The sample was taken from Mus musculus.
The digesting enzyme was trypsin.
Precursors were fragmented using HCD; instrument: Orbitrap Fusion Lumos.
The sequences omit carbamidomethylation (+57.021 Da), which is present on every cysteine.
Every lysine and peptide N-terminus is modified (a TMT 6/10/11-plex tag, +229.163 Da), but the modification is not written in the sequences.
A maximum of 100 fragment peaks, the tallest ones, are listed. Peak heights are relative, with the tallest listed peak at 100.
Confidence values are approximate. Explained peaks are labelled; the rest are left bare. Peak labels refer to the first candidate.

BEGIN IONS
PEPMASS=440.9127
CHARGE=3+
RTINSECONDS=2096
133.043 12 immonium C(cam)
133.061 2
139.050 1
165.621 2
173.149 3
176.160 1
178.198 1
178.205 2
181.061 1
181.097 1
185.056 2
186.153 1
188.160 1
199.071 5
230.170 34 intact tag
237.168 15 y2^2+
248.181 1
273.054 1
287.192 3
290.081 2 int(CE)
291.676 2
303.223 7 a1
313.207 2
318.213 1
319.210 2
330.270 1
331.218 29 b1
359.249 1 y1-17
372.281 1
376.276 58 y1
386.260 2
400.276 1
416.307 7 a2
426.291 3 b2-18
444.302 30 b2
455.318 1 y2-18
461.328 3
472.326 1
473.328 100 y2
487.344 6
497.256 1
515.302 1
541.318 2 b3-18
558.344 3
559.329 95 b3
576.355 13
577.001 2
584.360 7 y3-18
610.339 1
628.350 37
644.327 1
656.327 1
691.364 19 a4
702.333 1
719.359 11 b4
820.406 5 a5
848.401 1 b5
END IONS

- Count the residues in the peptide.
  Peptide length = 7 residues.

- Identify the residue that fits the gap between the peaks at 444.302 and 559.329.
  The separation is 115.027, consistent with aspartate (D) at residue mass 115.027.

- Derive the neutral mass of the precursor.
  1319.716 Da, which is the difference m/z − 1.00728 multiplied by 3.

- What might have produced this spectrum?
  TLDCEPK
Reliability: high, 99%

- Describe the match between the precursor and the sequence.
  Theoretical m/z = 440.9126, thus error = +0.1 ppm.

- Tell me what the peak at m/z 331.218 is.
  At m/z 331.218: b1, corresponding to the first residue (T), charge 1+.